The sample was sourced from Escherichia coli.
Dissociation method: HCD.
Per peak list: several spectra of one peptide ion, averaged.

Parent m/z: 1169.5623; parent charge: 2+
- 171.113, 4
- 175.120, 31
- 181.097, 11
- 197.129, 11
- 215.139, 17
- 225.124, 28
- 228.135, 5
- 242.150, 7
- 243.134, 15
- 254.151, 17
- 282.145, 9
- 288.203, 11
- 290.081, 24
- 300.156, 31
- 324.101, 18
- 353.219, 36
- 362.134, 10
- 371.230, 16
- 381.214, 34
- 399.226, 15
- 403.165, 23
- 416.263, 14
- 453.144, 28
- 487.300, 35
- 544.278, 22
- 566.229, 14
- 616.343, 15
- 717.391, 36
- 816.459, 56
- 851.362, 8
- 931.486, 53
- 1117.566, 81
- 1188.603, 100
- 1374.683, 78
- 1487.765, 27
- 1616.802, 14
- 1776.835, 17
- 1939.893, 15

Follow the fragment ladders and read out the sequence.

Precursor m/z = 1169.5623, charge = 2+, neutral mass = 2337.110 Da.

Beginning at water plus a proton (19.018), read the y ions from the C-terminus:
y1 175.120: +156.102 = R
y2 288.203: +113.083 = L/I
y3 416.263: +128.060 = Q
y4 487.300: +71.037 = A
y5 616.343: +129.043 = E
y6 717.391: +101.048 = T
y7 816.459: +99.068 = V
y8 931.486: +115.027 = D
y9 1117.566: +186.080 = W
y10 1188.603: +71.037 = A
y11 1374.683: +186.080 = W
y12 1487.765: +113.082 = L/I
y13 1616.802: +129.037 = E
y(n) 1776.835: +160.033 = possibly C + G (order not shown)
y(n) 1939.893: +163.058 = Y
Subtract the last y ion from the whole peptide (MH+): 398.22 = a gap (residues unknown)

The b ladder begins at 1.007 (a proton) and is read from the N-terminus:
b2 243.134: +242.127 = possibly E + L/I, or K + N (order not shown)
b3 300.156: +57.022 = G
b4 399.226: +99.070 = V
b(n) 851.362: +452.136 = a gap (residues unknown)

These singly charged ions give only part of the sequence: (242.127 Da)GVY(160.033 Da)ELWAWDVTEAQLR. Mass does not tell L from I, so L stands for either.

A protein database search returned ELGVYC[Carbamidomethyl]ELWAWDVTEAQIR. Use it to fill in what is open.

EL accounts for the 242.127 gap (calc. 242.127).
C[Carbamidomethyl] accounts for the 160.033 gap (calc. 160.031).
Total: 2337.110 Da calculated, 2337.110 Da from the precursor.

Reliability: 0.99
Labelled peaks:
171.113 internal LG
175.120 y1
215.139 a2
225.124 b2-H2O
242.150 internal QI
243.134 b2
282.145 b3-H2O
288.203 y2
290.081 internal C[Carbamidomethyl]E
300.156 b3
324.101 internal YC[Carbamidomethyl]
371.230 a4
381.214 b4-H2O
399.226 b4
403.165 internal C[Carbamidomethyl]EL
416.263 y3
453.144 internal YC[Carbamidomethyl]E
487.300 y4
544.278 b5-H2O
566.229 internal YC[Carbamidomethyl]EL
616.343 y5
717.391 y6
816.459 y7
851.362 b7
931.486 y8
1117.566 y9
1188.603 y10
1374.683 y11
1487.765 y12
1616.802 y13
1776.835 y14
1939.893 y15